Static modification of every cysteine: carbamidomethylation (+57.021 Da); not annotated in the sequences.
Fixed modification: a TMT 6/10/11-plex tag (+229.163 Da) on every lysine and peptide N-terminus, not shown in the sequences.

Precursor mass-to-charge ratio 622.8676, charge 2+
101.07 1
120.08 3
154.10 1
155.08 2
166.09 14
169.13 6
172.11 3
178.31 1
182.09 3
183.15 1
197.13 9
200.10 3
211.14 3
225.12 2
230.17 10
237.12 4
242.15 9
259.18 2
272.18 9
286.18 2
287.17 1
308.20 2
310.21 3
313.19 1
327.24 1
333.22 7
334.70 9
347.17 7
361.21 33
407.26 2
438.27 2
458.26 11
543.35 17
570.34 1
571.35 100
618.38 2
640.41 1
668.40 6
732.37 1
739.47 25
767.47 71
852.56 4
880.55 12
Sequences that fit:
#1 MPIPVIQAF (very high)
Modified residues: only the fixed ones; Chemical formula: C57[13C]4H98N11[15N]O13S; Calculated mass: 1243.7202 Da; Mass error: +0.4 ppm; Share of listed intensity explained: 91%; Bonds covered: 8 of 8; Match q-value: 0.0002; Protein: Fumarate hydratase, mitochondrial (Fh, P97807); Termini: one end was not made by the enzyme; Order not shown by the fragments: none
Peak labels:
- 101.07: imm(Q)
- 120.08: imm(F)
- 166.09: y1
- 169.13: int PV-CO
- 172.11: int QA-CO
- 183.15: int PI-CO
- 197.13: int PV
- 200.10: int QA
- 211.14: int PI
- 230.17: whole tag
- 237.12: y2
- 242.15: int IQ
- 308.20: int PIP
- 310.21: int IPV
- 313.19: int IQA
- 333.22: a1
- 347.17: y3-H2O
- 361.21: b1
- 407.26: int PIPV
- 438.27: int PVIQ
- 458.26: b2
- 543.35: a3
- 571.35: b3
- 640.41: a4
- 668.40: b4
- 739.47: a5
- 767.47: b5
- 852.56: a6
- 880.55: b6

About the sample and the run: The origin of the sample is Mus musculus. The sample: material: jejunal tissue. For digestion, trypsin was used. Setup: Orbitrap Fusion Lumos, HCD.